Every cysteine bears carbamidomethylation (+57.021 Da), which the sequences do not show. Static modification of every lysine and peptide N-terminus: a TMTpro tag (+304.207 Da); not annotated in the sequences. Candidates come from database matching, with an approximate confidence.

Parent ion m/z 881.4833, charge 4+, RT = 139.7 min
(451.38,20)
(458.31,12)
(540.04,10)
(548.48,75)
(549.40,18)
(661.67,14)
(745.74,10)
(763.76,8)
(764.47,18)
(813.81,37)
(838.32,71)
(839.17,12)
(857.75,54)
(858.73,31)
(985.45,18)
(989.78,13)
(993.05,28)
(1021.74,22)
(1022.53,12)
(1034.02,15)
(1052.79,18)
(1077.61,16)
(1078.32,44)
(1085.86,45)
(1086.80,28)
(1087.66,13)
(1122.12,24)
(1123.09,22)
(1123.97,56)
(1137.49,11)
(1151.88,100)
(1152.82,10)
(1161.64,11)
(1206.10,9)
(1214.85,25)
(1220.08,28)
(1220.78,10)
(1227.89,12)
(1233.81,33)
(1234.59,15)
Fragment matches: 451.38: y1, 548.48: b2 or y2, 661.67: y3, 764.47: y18+++, 813.81: b20+++, 838.32: b13++, 857.75: y5, 858.73: y5 M+1, 1077.61: b18++, 1085.86: y7, 1086.80: y7 M+1, 1220.08: b20++, 1233.81: b9
Possible sequences:
  ENSPAAFPDREGVPPTALFHPMPVLPK	90%
PTMs: only the fixed ones | Elemental formula: C150[13C]14H254N36[15N]4O43S | Monoisotopic mass: 3521.8990 Da | Explained intensity: 46% | Cleavages seen: 7 of 26 | Order not fixed by the main ion series: E1-D9, R10-V13, P14-L18, F19-H20, P21-M22, P23-V24, L25-P26

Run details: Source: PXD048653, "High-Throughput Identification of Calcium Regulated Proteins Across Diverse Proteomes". The biological material was derived from Homo sapiens. Conditions of this sample: strain: HEK293T; material: cell lysate, soluble fraction after heating; treatment: thermal gradient 42-62 °C (PISA). The digest was prepared with trypsin. Instrument: Orbitrap Eclipse (fragmentation by CID). Expect fragment mass errors of up to 0.5 m/z.